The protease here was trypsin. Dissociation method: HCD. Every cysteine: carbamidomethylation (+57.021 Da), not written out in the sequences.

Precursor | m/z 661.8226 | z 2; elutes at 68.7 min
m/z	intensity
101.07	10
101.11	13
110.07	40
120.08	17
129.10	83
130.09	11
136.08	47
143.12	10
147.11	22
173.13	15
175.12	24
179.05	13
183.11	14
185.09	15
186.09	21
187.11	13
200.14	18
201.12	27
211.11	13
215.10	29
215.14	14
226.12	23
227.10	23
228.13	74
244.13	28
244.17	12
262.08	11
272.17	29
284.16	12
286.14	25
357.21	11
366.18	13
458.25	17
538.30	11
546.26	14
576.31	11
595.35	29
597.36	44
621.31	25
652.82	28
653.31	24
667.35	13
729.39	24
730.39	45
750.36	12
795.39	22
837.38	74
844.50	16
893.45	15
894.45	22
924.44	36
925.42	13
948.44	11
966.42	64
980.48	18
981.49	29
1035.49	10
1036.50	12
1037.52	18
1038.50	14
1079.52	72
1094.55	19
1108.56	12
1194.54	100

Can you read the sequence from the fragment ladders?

Converting the precursor at m/z 661.8226 (2+) to neutral mass gives 1321.631 Da.

Here is the y series, read from the C-terminus and starting from water plus a proton (19.018):
y1 175.12: +156.10 = R
y2 272.17: +97.05 = P
y3 458.25: +186.08 = W
y4 621.31: +163.06 = Y
y5 750.36: +129.05 = E
y6 837.38: +87.02 = S
y7 966.42: +129.04 = E
y8 1079.52: +113.10 = L/I
y9 1194.54: +115.02 = D
The last y ion falls 128.10 short of MH+, which corresponds to K

b series from the N-terminal end, starting value H+ (1.007):
b2 244.13: +243.12 = perhaps D + K, or R + S (order unknown)
b3 357.21: +113.08 = L/I

Matched peptide: KDLESEYWPR. Calculated mass: 1321.630 Da. These steps cannot tell L from I.

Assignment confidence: high, 99%
Peak assignments: y1 175.12, y2 272.17, y3 458.25, y4 621.31, y5 750.36, y6 837.38, y7 966.42, y8 1079.52, y9 1194.54, b2 244.13, b3 357.21, b2-H2O 226.12, b2-NH3 227.10, a1 101.11, prec-H2O²⁺ 652.82, prec-NH3²⁺ 653.31, Imm-Y 136.08